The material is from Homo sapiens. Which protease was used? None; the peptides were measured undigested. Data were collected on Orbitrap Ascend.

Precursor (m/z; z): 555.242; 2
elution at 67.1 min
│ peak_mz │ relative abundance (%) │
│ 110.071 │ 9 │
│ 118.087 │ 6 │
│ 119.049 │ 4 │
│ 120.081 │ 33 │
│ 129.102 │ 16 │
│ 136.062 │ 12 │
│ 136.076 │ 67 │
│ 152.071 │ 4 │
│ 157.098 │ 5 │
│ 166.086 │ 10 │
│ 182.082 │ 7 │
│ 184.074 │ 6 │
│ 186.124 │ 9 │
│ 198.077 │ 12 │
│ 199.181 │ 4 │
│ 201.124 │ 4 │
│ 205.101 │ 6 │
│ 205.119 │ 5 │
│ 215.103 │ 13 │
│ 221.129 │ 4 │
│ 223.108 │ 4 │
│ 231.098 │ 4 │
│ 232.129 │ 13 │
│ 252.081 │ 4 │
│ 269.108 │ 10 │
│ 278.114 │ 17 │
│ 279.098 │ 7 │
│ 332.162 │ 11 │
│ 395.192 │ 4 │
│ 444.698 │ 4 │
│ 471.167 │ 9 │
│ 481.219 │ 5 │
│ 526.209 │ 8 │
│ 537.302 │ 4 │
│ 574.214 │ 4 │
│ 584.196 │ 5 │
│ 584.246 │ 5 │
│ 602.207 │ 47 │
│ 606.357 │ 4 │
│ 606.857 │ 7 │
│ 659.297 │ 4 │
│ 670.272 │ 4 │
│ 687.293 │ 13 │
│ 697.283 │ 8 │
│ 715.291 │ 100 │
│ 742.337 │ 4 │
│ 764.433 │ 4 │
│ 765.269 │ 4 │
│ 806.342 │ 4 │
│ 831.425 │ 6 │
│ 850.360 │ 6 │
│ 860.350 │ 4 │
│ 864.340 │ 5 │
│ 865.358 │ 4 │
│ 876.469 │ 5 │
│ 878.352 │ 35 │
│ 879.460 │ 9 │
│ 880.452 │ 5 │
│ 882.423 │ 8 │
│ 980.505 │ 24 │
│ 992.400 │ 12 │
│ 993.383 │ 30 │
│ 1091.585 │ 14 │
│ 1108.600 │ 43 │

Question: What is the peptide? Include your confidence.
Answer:
- MHSDMIYNV	confident, 99%

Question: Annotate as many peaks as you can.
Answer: 715.291 b6, 136.076 immonium Y, 602.207 b5, 878.352 b7, 278.114 internal YN, 215.103 y2-NH3, 232.129 y2, 687.293 a6, 992.400 b8, 269.108 b2, 471.167 b4, 110.071 immonium H, 697.283 b6-H2O, 850.360 a7, 118.087 y1, 584.196 b5-H2O, 574.214 a5, 860.350 b7-H2O, 395.192 y3

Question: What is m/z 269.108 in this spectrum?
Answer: For m/z 269.108, the assignment is b2: the first 2 residues (MH), charge 1+.